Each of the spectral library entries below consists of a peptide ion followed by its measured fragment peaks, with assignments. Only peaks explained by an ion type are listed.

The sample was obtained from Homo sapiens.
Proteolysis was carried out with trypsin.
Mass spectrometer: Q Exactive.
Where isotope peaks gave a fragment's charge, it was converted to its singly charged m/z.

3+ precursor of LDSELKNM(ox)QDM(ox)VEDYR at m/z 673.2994
185.055 13 internal-DS-H2O
189.087 45 internal-SE-CO
199.071 23 internal-SE-H2O
201.123 198 a2
203.065 13 internal-DS
217.081 121 internal-SE
229.118 177 b2
242.186 68 internal-LK
262.085 11 internal-NM(ox)
298.141 30 b3-H2O
314.098 107 internal-DSE-H2O
316.149 22 b3
321.156 55 y2-NH3
332.107 94 internal-DSE
338.182 999 y2
427.183 51 b4-H2O
445.193 33 b4
453.211 91 y3
540.272 10 b5-H2O
582.253 132 y4
681.317 121 y5
764.355 181 y6-CH4SO
828.354 56 y6
879.384 165 y7-CH4SO
943.381 24 y7
1154.475 68 y9-CH4SO
ID confidence: very strong

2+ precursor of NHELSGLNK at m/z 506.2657
224.114 93 a2
235.082 999 b2-NH3
244.129 129 y2-NH3
252.109 992 b2
261.155 550 y2
364.125 297 b3-NH3
381.151 626 b3
431.260 100 y4
494.235 52 b4
497.264 50 precursor-H2O++
497.765 52 precursor-H2O++ isotope
518.294 140 y5
563.260 51 b5-H2O
620.281 60 b6-H2O
638.295 244 b6
751.374 87 b7
760.417 222 y7
ID confidence: very strong

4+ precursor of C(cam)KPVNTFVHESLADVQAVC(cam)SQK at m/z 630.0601
187.071 20 internal-AD
197.129 84 internal-PV
200.102 33 internal-QA
201.123 26 internal-SL
216.098 69 internal-NT
220.075 35 internal-C(cam)S-CO
228.134 47 internal-VQ
237.134 33 internal-VH
248.069 59 internal-C(cam)S
257.162 83 y2-H2O
258.144 155 y2-NH3
260.105 60 internal-VC(cam)
267.109 100 internal-HE
271.122 368 b2-H2O
272.105 372 b2-NH3
275.172 61 y2
289.132 413 b2
311.174 74 internal-PVN
331.143 66 internal-AVC(cam)
336.127 20 internal-HES-H2O
354.141 18 internal-HES
358.118 52 internal-C(cam)SQ-H2O
362.203 341 y3
366.177 38 internal-VHE
376.126 89 internal-C(cam)SQ
412.216 77 internal-PVNT
462.232 28 internal-VNTF
468.227 37 b4-NH3
485.253 35 b4
504.226 43 y4-H2O
505.206 93 y4-NH3
522.233 733 y4
599.293 45 b5
621.302 452 y5
658.357 81 internal-PVNTFV
675.318 36 y6-NH3
692.339 999 y6
700.349 24 b6
802.386 178 y7-H2O
803.372 467 y7-NH3
820.396 249 y7
929.457 33 b8-NH3
946.482 115 b8
1083.541 112 b9
1212.582 164 b10
1281.605 234 b11-H2O
1299.614 242 b11
1394.684 178 b12-H2O
1412.699 89 b12
1483.739 74 b13
1598.760 635 b14
ID confidence: very strong

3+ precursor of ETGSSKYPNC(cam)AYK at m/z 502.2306
184.109 16 internal-PN-CO
198.124 77 internal-SK-H2O
203.103 71 a2
204.081 26 internal-C(cam)A-CO
212.103 88 internal-PN
213.087 104 b2-H2O
216.135 212 internal-SK
231.098 14 b2
232.076 52 internal-C(cam)A
275.081 58 internal-NC(cam)
292.167 37 y2-H2O
310.176 202 y2
346.120 56 internal-NC(cam)A
357.141 25 b4-H2O
361.188 36 internal-SKY-H2O
372.134 127 internal-PNC(cam)
379.198 67 internal-SKY
381.214 119 y3
395.138 38 internal-C(cam)AY
443.171 222 internal-PNC(cam)A
466.231 35 internal-SSKY
541.244 210 y4
572.273 15 b6-H2O
606.231 90 internal-PNC(cam)AY
628.789 12 y11-H2O++
637.793 26 y11++
638.263 45 y5-NH3
655.289 190 y5
735.325 193 b7-H2O
752.341 999 y6
898.383 77 y7-NH3
915.405 428 y7
ID confidence: very strong